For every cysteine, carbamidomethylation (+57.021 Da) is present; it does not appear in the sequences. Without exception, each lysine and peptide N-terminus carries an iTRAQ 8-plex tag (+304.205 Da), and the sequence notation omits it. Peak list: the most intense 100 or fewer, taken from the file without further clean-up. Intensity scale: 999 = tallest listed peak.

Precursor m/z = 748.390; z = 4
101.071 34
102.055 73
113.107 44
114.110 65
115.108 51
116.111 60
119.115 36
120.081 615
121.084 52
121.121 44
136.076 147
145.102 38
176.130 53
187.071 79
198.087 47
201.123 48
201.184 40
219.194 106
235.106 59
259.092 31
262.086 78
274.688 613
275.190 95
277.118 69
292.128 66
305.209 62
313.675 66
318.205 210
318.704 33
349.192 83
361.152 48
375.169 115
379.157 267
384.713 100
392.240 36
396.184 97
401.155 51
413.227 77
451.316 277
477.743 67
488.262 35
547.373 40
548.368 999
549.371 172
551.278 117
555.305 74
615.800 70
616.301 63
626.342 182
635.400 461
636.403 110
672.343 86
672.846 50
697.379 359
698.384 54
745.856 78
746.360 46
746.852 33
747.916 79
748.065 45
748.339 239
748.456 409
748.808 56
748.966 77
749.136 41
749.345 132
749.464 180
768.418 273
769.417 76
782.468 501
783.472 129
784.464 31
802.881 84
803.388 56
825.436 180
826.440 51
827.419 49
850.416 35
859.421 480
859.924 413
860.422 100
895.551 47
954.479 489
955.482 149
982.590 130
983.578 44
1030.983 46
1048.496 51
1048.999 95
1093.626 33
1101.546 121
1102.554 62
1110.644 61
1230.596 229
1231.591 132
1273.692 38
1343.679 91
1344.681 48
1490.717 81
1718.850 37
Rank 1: SYAAAGQ(deam)FELM(ox)NLYQSLFSPK (prob. 0.99)
Modified residues: deamidation on Q7 and oxidation on M11
Chemical formula: C123[13C]14H208N30[15N]2O40S
Calculated mass: 2989.5357 Da
Precursor neutral mass: 2989.531 Da
Peak labels:
y2 548.368
y2^2 274.688
y4 782.468
b7 954.479
y3 635.400
b4 697.379
y1 451.316
b5 768.418
internal-YQS 379.157
b9 1230.596
y3^2 318.205
b3 626.342
b6 825.436
y2 iso1 549.371
b7 iso1 955.482
Y immonium 136.076
b9 iso1 1231.591
y6 982.590
y4 iso1 783.472
b8 1101.546
internal-LM(ox)N 375.169
y3 iso1 636.403
y2^2 iso1 275.190
b10 1343.679
b11 1490.717
internal-GQ(deam) 187.071
internal-M(ox)N 262.086
b5 iso1 769.417
b2 555.305
E immonium 102.055
internal-Q(deam)F 277.118
internal-YQ 292.128
reporter 114.110
b8 iso1 1102.554
tag ion 305.209
y7 1110.644
reporter 116.111
internal-YA 235.106
b4 iso1 698.384
reporter 115.108
b6 iso1 826.440
b10 iso1 1344.681
internal-YQS-H2O 361.152
internal-SL 201.123
y5 895.551
reporter 121.121
reporter 113.107
y8 1273.692
reporter 119.115
b1 392.240
Q immonium 101.071
y3^2 iso1 318.704

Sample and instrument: Source species: Phaeodactylum tricornutum. The sample: material: cells. Proteolysis: trypsin. What were the spectra measured on? LTQ Orbitrap Velos.